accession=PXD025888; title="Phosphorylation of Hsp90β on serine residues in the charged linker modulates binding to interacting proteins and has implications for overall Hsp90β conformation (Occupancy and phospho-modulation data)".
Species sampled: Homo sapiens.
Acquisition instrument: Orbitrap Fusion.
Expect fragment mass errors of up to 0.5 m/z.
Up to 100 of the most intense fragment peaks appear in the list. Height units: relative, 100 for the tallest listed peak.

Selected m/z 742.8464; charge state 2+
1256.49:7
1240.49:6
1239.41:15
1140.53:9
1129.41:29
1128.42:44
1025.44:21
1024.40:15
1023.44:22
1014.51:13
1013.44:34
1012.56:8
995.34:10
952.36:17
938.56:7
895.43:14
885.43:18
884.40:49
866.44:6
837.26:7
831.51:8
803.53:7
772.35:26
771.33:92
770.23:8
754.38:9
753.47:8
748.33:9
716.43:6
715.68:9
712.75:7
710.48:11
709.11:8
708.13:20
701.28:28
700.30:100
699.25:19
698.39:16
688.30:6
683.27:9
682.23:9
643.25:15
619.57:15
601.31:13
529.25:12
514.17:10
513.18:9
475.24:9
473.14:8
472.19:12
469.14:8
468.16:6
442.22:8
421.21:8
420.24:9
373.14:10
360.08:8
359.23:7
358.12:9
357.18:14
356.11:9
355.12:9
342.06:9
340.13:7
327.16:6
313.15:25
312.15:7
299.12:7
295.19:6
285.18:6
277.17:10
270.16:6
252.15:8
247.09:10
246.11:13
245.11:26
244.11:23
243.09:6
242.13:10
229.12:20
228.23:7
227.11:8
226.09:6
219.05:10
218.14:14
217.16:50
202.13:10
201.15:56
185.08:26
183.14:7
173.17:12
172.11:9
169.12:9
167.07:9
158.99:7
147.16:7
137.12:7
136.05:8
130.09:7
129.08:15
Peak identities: y1 +R[Label:13C(6)15N(4)] at 185.08; y2 +Q at 313.15; y3 +E at 442.22; y4 +S at 529.25; y5 +N at 643.25; y6 +G at 700.30; y7 +A at 771.33; y8 +L at 884.40; y9 +E at 1013.44; y10 +D at 1128.42; y11 +Q at 1256.49; b2 +DL at 229.12; b3 +Q at 357.18; b4 +D at 472.19; b5 +E at 601.31; y1-H2O at 167.07; y2-H2O at 295.19; y6-H2O at 682.23; y6-NH3 at 683.27; y8-H2O at 866.44; b3-NH3 at 340.13; b10-H2O at 1025.44; a2 at 201.15; y6 M+1 at 701.28; y7 M+1 at 772.35; y8 M+1 at 885.43; y9 M+1 at 1014.51; y10 M+1 at 1129.41
Shortlist: {"DLQDELAGNSEQR[Label:13C(6)15N(4)]": "very strong"}
Formula: C52[13C]6H95N15[15N]4O26
Precursor mass error: +0.3 ppm
Intensity explained: 48%